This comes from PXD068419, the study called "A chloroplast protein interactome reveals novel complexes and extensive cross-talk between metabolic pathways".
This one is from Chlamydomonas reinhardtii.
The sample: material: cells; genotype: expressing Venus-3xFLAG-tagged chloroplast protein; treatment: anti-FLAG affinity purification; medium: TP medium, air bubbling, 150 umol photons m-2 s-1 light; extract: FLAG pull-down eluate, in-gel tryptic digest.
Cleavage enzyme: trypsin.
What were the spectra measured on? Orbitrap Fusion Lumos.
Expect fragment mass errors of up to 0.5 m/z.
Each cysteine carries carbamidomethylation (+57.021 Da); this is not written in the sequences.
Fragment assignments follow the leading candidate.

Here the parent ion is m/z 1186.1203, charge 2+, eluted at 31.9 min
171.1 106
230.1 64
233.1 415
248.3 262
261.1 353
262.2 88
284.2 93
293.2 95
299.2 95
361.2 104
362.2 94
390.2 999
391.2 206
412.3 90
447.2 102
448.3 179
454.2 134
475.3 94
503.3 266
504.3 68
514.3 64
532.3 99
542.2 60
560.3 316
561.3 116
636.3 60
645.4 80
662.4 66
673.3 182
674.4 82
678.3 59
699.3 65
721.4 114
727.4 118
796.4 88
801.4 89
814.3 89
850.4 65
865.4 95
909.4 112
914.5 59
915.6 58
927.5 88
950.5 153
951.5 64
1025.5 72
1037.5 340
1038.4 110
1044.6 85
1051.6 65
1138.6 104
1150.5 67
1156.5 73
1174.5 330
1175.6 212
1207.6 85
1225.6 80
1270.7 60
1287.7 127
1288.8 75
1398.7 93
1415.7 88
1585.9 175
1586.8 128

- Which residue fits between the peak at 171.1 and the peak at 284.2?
  Observed 113.1, residue mass 113.1, matched to leucine or isoleucine (L/I).

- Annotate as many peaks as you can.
  y2	248.3
y3	361.2
y4	448.3
y6	721.4
y8	950.5
y9	1037.5
y10	1174.5
y11	1287.7
y12	1415.7
y14	1585.9
y16++	914.5
y18++	1044.6
b2	171.1
b3	284.2
b6	673.3
y2-H2O	230.1
y10-H2O	1156.5
y11-NH3	1270.7
y12-NH3	1398.7
a6	645.4
b6 isotope	674.4
y8 isotope	951.5
y9 isotope	1038.4
y10 isotope	1175.6
y11 isotope	1288.8
y14 isotope	1586.8

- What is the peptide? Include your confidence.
  GLIPYEIGIQIHSNDCLSITK
P(correct): 99%
Alternatives: none

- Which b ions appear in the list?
  b2, b3 and b6.